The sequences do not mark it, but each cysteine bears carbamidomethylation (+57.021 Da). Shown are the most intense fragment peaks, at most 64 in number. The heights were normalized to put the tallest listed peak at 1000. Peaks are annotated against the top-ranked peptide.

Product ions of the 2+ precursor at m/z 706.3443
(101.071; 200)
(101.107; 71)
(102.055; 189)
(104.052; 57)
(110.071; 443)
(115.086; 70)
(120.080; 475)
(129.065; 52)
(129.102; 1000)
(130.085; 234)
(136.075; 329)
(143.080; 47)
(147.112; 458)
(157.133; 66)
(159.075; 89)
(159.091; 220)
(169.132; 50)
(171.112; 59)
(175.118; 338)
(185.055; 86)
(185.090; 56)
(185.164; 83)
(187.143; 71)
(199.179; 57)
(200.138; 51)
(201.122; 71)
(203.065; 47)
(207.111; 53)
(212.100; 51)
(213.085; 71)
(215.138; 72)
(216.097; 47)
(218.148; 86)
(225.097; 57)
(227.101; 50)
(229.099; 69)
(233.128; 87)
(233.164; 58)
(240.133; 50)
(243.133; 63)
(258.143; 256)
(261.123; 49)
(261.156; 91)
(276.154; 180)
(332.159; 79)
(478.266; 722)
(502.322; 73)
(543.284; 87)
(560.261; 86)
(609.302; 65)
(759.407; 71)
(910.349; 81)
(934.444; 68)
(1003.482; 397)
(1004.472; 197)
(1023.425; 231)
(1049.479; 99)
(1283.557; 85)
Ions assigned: a(1)+ 101.107; imm. E 102.055; imm. M 104.052; imm. F 120.080; y(1)-H2O+ 129.102; y(1)-NH3+ 130.085; y(1)+ 147.112; y(2)-H2O+ 258.143; y(2)+ 276.154; y(4)+ 502.322; b(10)-NH3++ 560.261; b(8)+ 910.349; y(8)+ 934.444; b(9)+ 1023.425; y(9)+ 1049.479; y(11)+ 1283.557
Match: KSFN(deam)DDAMLIEK (secure, 98%)
Mods: deamidation on N4 | Formula: C61H98N14O22S | Calculated mass: 1410.6701 Da | From protein: Methylcrotonoyl-CoA carboxylase subunit alpha, mitochondrial (Mccc1, Q99MR8) | Location: 233-244 | Species: Mus musculus | Precursor neutral mass: 1410.674 Da

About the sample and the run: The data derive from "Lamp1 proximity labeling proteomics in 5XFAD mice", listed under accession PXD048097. The origin of the sample is Mus musculus. Sample conditions: treatment: proximity labeling with Lamp1 bait. Protease for the digest: trypsin. Fragment spectra were generated by HCD and measured on Q Exactive.